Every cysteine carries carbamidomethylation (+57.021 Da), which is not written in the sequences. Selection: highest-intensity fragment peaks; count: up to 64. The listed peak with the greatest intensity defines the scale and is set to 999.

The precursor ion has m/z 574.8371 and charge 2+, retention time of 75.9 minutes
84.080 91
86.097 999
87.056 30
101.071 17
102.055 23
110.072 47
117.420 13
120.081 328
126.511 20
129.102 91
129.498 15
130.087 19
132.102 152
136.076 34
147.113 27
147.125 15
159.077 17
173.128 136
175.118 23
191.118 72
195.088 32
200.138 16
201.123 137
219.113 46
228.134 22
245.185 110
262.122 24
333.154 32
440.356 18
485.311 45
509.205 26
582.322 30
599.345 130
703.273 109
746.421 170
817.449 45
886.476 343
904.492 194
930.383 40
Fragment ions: 84.08 is imm(K-NH3) | 86.10 is imm(L/I) | 87.06 is imm(N) | 120.08 is imm(F) | 132.10 is y1 | 159.08 is int. AS | 173.13 is int. SL-CO | 191.12 is int. FA-CO | 200.14 is int. IN-CO | 201.12 is int. SL | 219.11 is int. FA | 228.13 is int. IN | 245.19 is y2 | 333.15 is int. NFA | 485.31 is b5 | 582.32 is b6-NH3 | 599.35 is b6 | 746.42 is b7 | 817.45 is b8 | 886.48 is b9-H2O | 904.49 is b9
First choice: KGSVINFASLL
Confidence in the match: confident, 99%
Mods: none
Formula: C53H89N13O15
Bond coverage: 6 of 10
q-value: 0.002
Protein: Ketoreductase domain-containing protein (SMACR_06813, A0A8S8ZPS9)
Protein positions: 151-161
Organism: Sordaria macrospora
Neutral mass: 1147.660 Da

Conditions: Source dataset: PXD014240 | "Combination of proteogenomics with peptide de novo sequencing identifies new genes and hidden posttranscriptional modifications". This one is from Sordaria macrospora. The protein sample was treated with trypsin for digestion.